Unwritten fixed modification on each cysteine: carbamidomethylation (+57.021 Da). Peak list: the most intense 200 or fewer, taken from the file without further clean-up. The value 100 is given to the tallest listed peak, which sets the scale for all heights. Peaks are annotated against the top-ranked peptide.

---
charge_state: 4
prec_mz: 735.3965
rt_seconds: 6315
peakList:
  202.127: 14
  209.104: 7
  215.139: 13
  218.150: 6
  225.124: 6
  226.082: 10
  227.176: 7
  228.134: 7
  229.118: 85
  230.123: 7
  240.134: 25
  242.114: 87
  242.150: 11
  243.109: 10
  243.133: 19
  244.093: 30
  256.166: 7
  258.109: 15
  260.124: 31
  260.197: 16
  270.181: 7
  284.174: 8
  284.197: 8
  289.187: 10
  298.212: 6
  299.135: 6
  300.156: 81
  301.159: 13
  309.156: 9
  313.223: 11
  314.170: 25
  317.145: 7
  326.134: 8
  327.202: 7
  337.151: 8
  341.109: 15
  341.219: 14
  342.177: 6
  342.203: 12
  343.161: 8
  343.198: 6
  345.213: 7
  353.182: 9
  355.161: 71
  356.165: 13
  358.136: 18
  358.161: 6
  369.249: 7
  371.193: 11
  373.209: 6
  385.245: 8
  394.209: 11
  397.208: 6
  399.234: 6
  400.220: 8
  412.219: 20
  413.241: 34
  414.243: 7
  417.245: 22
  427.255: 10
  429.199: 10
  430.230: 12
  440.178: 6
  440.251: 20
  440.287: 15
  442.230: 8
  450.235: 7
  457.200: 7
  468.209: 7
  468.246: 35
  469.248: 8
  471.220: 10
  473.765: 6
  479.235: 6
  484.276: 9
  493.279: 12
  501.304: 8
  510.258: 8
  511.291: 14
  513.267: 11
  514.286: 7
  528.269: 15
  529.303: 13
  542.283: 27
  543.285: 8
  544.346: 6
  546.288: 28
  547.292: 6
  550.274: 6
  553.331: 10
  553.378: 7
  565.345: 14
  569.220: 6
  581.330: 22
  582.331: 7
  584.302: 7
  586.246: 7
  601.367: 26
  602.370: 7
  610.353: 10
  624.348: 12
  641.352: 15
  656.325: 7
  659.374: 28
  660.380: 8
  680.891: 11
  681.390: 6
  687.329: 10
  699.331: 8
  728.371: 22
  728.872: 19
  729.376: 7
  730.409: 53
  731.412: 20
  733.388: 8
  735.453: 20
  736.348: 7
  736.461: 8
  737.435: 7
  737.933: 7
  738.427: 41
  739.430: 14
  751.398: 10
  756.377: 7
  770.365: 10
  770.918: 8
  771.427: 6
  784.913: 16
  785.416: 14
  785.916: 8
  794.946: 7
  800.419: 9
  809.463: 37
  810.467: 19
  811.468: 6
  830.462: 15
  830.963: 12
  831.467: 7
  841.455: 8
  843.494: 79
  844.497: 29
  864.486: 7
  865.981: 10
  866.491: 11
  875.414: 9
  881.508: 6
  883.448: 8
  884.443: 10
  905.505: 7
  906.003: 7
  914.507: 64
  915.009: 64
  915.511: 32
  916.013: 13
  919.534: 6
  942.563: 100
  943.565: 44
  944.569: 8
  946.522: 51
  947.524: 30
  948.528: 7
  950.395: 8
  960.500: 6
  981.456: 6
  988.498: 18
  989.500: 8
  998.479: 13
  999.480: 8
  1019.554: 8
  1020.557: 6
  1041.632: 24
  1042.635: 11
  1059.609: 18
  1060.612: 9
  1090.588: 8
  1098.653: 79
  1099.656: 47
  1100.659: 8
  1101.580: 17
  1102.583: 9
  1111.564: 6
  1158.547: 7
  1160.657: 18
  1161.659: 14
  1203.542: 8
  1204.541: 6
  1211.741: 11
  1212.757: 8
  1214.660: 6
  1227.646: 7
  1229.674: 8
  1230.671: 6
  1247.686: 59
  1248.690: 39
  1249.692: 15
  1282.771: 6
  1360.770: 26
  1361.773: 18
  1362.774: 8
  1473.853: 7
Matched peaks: b2 (229.118), b3 (300.156), int PAAD (355.161), y18 2+ 13C (915.009), y18 2+ (914.507), y12 (1247.686), y9 (946.522), y7 (738.427), y12 13C (1248.690), y8 (809.463), int PAADL (468.246), b4 (413.241), y18 2+ 13C2 (915.511), y9 13C (947.524), b5 (542.283), y13 (1360.770), y6 (601.367), int PAA (240.134), int ALE (314.170), int PAADLL (581.330), y8 13C (810.467), y13 13C (1361.773), int DQN (358.136), y11 (1160.657), y10 (1059.609), y2 (260.197), int AAD (258.109), y12 13C2 (1249.692), b6 (641.352), y16 2+ (830.462), y7 13C (739.430), int NIL (341.219), y11 13C (1161.659), b9 (998.479), y18 2+ 13C3 (916.013), int PAAD 13C (356.165), b3 13C (301.159), y12 2+ (624.348), int LEV (342.203), y16 2+ 13C (830.963), int AADL (371.193), y13 2+ (680.891), y17 2+ (865.981), int DQNI (471.220), b8 (884.443), int IALE (427.255), y10 13C (1060.612), int PAADL 13C (469.248), b5 13C (543.285), a4 (385.245), y12-H2O (1229.674), int VDQ (343.161), b9 13C (999.480), y13 13C2 (1362.774), y20-NH3 2+ (1019.554), y14 2+ (737.435), b2 13C (230.123), y9 13C2 (948.528), y16 2+ 13C2 (831.467), y6 13C (602.370), y18-H2O 2+ 13C (906.003), y14 2+ 13C (737.933), b4 13C (414.243), y15 2+ (794.946), y18-H2O 2+ (905.505), y14 (1473.853), b7 (756.377), a5 (514.286), int PAADLL 13C (582.331), y9 2+ (473.765), b9-NH3 (981.456), y12-H2O 13C (1230.671), y8 13C2 (811.468), y5 (544.346), b10 (1111.564), y13 2+ 13C (681.390), int GGNI (342.177), int IAL (298.212)
Plausible peptides:
1. DIALEVDQNIPAADLLSTIHAHGGNILK	near certain
Mass error: +0.3 ppm
Backbone bonds with an ion: 23 of 27
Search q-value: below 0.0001

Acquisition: Species of origin: Staphylococcus aureus. Conditions of this sample: strain: SA191REV (sequence type 239); material: cells; medium: LB. The enzyme used for digestion was trypsin. Acquisition instrument: Q Exactive HF.